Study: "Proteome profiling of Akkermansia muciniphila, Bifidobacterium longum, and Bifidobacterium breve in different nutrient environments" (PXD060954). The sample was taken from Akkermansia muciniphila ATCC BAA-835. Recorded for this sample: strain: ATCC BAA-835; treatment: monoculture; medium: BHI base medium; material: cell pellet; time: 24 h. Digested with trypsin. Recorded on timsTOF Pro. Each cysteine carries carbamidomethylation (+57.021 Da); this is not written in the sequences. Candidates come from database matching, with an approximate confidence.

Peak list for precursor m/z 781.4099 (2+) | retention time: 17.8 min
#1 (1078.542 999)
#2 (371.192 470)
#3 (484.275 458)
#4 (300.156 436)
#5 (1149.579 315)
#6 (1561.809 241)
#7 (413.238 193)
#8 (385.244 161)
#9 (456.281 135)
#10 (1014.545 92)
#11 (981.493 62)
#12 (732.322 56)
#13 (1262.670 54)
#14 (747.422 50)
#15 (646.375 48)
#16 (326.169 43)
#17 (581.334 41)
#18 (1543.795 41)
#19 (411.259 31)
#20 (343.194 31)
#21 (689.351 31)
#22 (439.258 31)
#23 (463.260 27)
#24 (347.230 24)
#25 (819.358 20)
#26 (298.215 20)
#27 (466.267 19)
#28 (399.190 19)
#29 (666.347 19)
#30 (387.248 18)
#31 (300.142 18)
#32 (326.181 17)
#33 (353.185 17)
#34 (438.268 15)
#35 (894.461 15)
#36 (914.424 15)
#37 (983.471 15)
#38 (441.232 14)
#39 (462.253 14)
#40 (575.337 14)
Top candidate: IADLAPSM[Oxidation]TALDSIK (confidence 99%)
Precursor error: -1.1 ppm | Explained intensity: 89% | Cleavages seen: 11 of 14 | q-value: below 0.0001 | From protein: Uncharacterized protein (Amuc_0513, B2UNY1) | Observed mass: 1560.805 Da | Order taken from the database: I1-A2, S13-K15
Ion assignments: b3 = 300.16, y3 = 347.23, int(ADLA) = 371.19, a4 = 385.24, b4 = 413.24, a5 = 456.28, y4 = 462.25, b5-H2O = 466.27, b5 = 484.28, y5 = 575.34, b6 = 581.33, y6 = 646.38, y13(2+) = 689.35, y7 = 747.42, y8 = 894.46, y9 = 981.49, y10-CH4SO = 1014.55, y10 = 1078.54, y11 = 1149.58, y12 = 1262.67, precursor = 1561.81